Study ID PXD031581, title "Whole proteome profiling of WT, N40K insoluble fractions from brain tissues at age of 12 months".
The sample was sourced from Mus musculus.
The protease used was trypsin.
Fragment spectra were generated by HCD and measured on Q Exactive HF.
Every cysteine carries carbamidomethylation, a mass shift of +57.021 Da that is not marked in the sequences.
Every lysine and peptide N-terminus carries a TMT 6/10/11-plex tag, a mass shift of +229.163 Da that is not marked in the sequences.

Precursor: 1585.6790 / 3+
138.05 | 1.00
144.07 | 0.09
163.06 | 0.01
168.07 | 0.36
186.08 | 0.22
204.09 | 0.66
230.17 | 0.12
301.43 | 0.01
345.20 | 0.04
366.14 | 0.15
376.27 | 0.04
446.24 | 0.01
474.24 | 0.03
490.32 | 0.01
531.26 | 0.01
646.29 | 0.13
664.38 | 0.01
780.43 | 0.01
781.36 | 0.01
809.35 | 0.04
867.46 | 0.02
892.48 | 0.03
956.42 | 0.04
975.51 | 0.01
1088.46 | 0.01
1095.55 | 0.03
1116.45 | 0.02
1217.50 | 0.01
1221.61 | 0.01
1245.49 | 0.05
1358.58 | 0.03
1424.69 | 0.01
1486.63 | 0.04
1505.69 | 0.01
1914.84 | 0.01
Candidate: unidentified
Neutral mass: 4754.015 Da